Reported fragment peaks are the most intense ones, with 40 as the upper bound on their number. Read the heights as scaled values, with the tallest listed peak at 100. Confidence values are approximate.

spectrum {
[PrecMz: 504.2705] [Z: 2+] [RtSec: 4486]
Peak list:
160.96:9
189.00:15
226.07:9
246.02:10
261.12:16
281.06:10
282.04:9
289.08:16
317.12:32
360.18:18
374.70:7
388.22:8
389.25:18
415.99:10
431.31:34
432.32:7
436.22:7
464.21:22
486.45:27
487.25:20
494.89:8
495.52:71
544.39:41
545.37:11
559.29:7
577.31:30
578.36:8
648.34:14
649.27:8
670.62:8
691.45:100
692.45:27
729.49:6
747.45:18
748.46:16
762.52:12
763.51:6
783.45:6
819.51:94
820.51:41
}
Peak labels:
261.12 y2
360.18 y3
431.31 y4
544.39 y5
691.45 y6
762.52 y7
819.51 y8
189.00 b2
246.02 b3
317.12 b4
464.21 b5
577.31 b6
648.34 b7
747.45 b8
559.29 b6-H2O
729.49 b8-H2O
160.96 a2
289.08 a4
436.22 a5
495.52 parent-H2O(2+)
432.32 y4+i
545.37 y5+i
578.36 b6+i
649.27 b7+i
692.45 y6+i
763.51 y7+i
820.51 y8+i
Top hit: GMGAFLAVNK
Conf.: firm
Elemental formula: C45H74N12O12S | Theoretical neutral mass: 1006.5270 Da | Precursor error: -0.5 ppm | Intensity explained: 81% | Bond coverage: 7 of 9 | From protein: Probable cytosol aminopeptidase (pepA, A0A7V9Z7X7) | Neutral mass: 1006.526 Da | Specificity: one end was not made by the enzyme | Stretches of unproven order: G1-M2, N9-K10

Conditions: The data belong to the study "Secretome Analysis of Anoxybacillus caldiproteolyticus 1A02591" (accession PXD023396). The material is from Thermaerobacillus caldiproteolyticus. Sample conditions: strain: 1A02591; material: culture supernatant (secretome); medium: casein medium (0.3% casein, 0.2% yeast extract, artificial seawater, pH 7.5); time: 12 h growth at 55°C; extract: TCA/acetone precipitated proteins, trypsin digest; genome: JAEILW000000000. The proteins underwent trypsin digestion. Acquisition: CID on LTQ Orbitrap Elite. Fragment masses are of low resolution, good to about 0.5 m/z.